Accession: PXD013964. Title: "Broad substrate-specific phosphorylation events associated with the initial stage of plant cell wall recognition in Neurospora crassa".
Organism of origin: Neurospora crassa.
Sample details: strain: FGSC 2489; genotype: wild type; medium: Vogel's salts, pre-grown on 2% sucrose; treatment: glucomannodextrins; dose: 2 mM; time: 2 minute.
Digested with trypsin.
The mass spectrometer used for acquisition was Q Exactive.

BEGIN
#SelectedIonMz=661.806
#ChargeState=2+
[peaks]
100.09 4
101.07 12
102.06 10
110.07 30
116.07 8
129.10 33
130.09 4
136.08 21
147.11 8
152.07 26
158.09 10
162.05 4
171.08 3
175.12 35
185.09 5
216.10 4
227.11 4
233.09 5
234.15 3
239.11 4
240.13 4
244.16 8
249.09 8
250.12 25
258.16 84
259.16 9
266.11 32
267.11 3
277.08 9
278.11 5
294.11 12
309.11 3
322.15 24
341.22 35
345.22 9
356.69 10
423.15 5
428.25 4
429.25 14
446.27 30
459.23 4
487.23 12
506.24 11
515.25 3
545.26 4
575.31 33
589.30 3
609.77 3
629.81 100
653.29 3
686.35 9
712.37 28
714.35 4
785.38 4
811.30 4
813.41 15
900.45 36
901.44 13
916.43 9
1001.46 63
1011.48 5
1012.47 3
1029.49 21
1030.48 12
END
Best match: SRNEQVATDM(+15.99)R, 0.99
PTMs: oxidation on M10; Theoretical neutral mass: 1321.6045 Da; Explained intensity: 39%; Cleavages seen: 4 of 10; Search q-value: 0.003; Precursor neutral mass: 1321.597 Da
What each peak is:
101.07 → Imm-Q
102.06 → Imm-E
158.09 → y1-NH3
175.12 → y1
227.11 → b2-NH3
258.16 → y2-CH4SO
322.15 → y2
459.23 → a4
487.23 → b4
629.81 → parent-CH4SO++
653.29 → parent-NH3++
714.35 → b6
901.44 → y8-CH4SO
1001.46 → b9